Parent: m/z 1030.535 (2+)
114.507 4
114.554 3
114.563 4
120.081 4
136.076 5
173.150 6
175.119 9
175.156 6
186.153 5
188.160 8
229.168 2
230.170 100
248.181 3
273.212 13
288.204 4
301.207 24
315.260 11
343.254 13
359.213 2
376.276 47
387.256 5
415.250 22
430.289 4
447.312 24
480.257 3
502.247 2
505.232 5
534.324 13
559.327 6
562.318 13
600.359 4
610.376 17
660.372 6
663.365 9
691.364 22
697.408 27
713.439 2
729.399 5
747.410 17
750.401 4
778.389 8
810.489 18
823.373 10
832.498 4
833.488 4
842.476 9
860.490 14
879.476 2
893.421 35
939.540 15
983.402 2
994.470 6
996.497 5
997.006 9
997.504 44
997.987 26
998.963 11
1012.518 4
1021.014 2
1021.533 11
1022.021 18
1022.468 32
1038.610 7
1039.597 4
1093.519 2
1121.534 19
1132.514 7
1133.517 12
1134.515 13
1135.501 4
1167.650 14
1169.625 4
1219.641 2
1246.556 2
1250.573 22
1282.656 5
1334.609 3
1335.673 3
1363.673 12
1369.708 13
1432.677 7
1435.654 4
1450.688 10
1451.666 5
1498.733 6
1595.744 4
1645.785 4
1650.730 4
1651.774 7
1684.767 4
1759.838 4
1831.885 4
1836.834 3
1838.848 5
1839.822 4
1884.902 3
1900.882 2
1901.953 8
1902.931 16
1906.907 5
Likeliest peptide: (+229.16)-ANFESDEVELSYAK(+229.16) - 99%
Theoretical neutral mass: 2059.0515 Da
Matched intensity: 61%
Cleavages seen: 13 of 13
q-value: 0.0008
Organism: Homo sapiens
Identified fragments:
immonium F 120.08
immonium Y 136.08
intact tag 230.17
a1 273.21
b1 301.21
y1 376.28
a2 387.26
b2 415.25
y2-17 430.29
y2 447.31
a3 534.32
b3 562.32
y3 610.38
a4 663.37
b4 691.36
y4 697.41
a5 750.40
b5 778.39
y5 810.49
b6 893.42
y6 939.54
a7 994.47
precursor-18^2+ 1021.53
precursor-17^2+ 1022.02
b7 1022.47
y7 1038.61
b8 1121.53
y8 1167.65
b9 1250.57
y9 1282.66
b10 1363.67
y10 1369.71
b11-18 1432.68
b11 1450.69
y11 1498.73
b12-18 1595.74
y12 1645.79
b13 1684.77
y13 1759.84

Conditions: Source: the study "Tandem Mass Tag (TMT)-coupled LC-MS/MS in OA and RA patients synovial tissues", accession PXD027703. Sample source (organism): Homo sapiens. Proteins were digested with trypsin. Fragmentation was carried out by HCD, with Q Exactive as the instrument.